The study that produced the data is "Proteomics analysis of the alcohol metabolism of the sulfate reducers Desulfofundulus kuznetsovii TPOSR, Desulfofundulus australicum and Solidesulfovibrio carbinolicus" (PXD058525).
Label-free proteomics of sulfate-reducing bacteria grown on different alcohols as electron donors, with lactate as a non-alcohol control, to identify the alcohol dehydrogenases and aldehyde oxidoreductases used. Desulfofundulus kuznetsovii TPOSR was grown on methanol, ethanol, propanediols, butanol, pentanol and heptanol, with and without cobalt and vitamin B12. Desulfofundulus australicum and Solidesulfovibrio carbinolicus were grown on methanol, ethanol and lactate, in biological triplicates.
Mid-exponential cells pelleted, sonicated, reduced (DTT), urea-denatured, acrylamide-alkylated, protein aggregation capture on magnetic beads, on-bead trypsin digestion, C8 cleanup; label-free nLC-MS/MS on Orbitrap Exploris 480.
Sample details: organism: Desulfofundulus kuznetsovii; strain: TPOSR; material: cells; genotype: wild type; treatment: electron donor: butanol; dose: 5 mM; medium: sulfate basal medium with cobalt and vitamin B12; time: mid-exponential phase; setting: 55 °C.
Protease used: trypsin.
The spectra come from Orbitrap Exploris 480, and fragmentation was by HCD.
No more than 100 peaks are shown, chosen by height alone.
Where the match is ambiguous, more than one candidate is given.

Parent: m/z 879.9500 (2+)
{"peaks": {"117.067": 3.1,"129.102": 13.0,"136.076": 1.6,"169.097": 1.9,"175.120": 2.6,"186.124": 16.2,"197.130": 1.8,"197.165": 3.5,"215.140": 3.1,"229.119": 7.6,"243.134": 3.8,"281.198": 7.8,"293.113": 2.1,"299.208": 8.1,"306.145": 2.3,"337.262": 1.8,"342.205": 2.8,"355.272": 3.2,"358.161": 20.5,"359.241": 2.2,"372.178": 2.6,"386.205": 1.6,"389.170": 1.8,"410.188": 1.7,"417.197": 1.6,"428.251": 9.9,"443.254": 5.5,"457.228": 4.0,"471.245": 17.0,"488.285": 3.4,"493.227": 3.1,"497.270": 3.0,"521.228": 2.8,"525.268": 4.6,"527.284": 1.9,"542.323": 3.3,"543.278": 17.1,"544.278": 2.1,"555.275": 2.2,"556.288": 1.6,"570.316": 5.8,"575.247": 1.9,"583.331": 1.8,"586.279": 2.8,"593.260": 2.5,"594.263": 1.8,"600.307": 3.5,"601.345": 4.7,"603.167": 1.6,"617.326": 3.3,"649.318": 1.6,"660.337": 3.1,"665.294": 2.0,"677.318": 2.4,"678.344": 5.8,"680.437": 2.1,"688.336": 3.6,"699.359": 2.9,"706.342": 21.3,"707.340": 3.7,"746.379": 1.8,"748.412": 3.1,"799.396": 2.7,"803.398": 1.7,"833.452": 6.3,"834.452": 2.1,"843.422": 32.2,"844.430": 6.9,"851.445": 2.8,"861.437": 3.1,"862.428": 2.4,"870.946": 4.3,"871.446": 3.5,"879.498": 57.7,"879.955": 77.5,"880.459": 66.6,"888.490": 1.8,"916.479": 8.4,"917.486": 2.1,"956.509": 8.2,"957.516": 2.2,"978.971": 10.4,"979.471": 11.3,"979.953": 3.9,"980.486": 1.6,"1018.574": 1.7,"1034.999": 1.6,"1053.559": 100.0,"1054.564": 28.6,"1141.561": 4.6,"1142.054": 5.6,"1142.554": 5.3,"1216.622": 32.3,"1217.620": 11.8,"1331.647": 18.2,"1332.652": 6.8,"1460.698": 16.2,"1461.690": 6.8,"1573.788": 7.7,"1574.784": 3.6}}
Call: GKLEDYPLPEEELAR
Confidence: 0.99
Other possibilities: none
Mods: none | Molecular formula: C78H123N19O27 | Monoisotopic mass: 1757.8836 Da | Intensity explained: 70% | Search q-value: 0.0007
Assigned peaks: imm. Y 136.08, b(2)-NH3 169.10, y(1) 175.12, b(2) 186.12, internal LE-CO 215.14, internal LE 243.13, b(3)-H2O 281.20, b(3) 299.21, internal LED 358.16, y(3) 359.24, internal EEL 372.18, b(4) 428.25, y(4) 488.29, internal LEDY 521.23, b(5)-H2O 525.27, y(9)^2+ 527.28, b(5) 543.28, b(5) iso1 544.28, y(5) 617.33, a(6) 678.34, b(6)-H2O 688.34, b(6) 706.34, b(6) iso1 707.34, b(7) 803.40, y(7) 843.42, y(7) iso1 844.43, y(14)^2+ 851.45, parent-H2O^2+ 870.95, parent-H2O^2+ iso1 871.45, parent^2+ 879.96, parent^2+ iso1 880.46, a(8) 888.49, b(8) 916.48, b(8) iso1 917.49, y(8) 956.51, y(8) iso1 957.52, y(9) 1053.56, y(9) iso1 1054.56, y(10) 1216.62, y(10) iso1 1217.62, y(11) 1331.65, y(11) iso1 1332.65, y(12) 1460.70, y(12) iso1 1461.69, y(13) 1573.79, y(13) iso1 1574.78